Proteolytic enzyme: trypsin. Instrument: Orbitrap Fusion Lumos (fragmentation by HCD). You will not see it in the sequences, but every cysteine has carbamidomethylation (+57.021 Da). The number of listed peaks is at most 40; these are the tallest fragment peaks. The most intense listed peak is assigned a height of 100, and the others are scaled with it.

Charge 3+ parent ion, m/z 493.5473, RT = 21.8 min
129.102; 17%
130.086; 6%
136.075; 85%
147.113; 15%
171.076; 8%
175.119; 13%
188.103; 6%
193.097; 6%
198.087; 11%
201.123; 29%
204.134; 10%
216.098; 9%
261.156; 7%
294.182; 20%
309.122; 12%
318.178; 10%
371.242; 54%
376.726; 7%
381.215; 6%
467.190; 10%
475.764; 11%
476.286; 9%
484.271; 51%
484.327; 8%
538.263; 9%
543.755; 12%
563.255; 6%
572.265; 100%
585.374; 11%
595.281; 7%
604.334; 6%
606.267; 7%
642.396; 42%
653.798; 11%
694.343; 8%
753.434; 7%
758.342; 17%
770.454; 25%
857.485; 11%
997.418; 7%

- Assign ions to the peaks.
  129.102  y1-H2O
130.086  y1-NH3
136.075  immonium Y
147.113  y1
204.134  y2
261.156  y3
318.178  y4
538.263  y6
543.755  y11²⁺
563.255  y12-H2O²⁺
572.265  y12²⁺
653.798  y13²⁺

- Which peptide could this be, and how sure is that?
  1) DGYGGGRYDGYGGGK, near certain, 99%
Probably co-isolated: QSQGTLPVR, 2+, precursor 493.27. Ions: y1 175.119, b2 216.098, y3 371.242, y4 484.327, y5 585.374, y6 642.396, y7 770.454, y8 857.485